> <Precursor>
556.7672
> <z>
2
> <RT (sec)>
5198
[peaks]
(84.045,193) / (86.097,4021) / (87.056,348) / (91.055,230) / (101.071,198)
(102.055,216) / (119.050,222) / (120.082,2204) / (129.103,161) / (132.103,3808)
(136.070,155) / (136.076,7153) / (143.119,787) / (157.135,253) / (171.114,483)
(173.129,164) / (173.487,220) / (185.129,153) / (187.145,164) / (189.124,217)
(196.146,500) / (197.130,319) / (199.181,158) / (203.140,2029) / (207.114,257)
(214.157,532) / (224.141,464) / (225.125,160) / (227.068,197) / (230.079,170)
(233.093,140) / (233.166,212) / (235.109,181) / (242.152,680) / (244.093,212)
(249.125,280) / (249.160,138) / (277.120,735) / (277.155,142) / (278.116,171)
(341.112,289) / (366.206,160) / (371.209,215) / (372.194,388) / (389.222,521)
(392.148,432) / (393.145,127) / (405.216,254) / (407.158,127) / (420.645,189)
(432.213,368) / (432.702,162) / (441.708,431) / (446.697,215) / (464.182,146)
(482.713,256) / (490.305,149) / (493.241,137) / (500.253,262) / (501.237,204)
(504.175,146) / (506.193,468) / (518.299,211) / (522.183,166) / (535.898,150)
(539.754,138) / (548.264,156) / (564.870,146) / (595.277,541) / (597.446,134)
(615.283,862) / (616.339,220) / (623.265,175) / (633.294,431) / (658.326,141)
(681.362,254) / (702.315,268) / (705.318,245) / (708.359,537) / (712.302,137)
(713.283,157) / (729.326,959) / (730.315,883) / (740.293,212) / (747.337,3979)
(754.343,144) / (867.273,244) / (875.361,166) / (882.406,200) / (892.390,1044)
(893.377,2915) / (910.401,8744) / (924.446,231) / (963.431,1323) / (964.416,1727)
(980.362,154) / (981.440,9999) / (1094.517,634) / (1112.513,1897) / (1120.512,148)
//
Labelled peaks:
84.045	immonium E-H2O
86.097	immonium L/I
87.056	immonium N
101.071	a1
102.055	immonium E
120.082	immonium F
132.103	y1
136.076	immonium Y
185.129	y2-H2O
203.140	y2
207.114	internal YA-CO
214.157	a2
224.141	b2-H2O
225.125	b2-NH3
230.079	internal DN
235.109	internal YA
242.152	b2
249.125	internal FE-CO
277.120	internal FE
278.116	internal NY
366.206	y3
371.209	b3-H2O
372.194	b3-NH3
389.222	b3
392.148	internal FED
393.145	internal DNY
464.182	internal DNYA
500.253	b4-H2O
501.237	b4-NH3
506.193	internal FEDN
522.183	internal EDNY
595.277	y5
615.283	b5-H2O
633.294	b5
729.326	b6-H2O
730.315	b6-NH3
747.337	b6
882.406	a7
892.390	b7-H2O
893.377	b7-NH3
910.401	b7
963.431	b8-H2O
964.416	b8-NH3
981.440	b8
Suggested sequence: QLFEDNYAL [99%]
Chemical formula: C51H73N11O17
Calculated monoisotopic mass: 1111.5186 Da
Error: +1.1 ppm
Cleavages seen: 7 of 8
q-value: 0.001
Observed mass: 1111.520 Da

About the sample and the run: This sample is of Homo sapiens origin. Recorded for this sample: run type: fraction series; strain: SK-N-MC expressing HLA-A*02:01; material: cells; health: Ewing sarcoma; treatment: untreated; extract: HLA class I peptides (bb7.2 immunoprecipitation); fraction: 5. Measurement was carried out with no protease digestion. Measured on Orbitrap Fusion.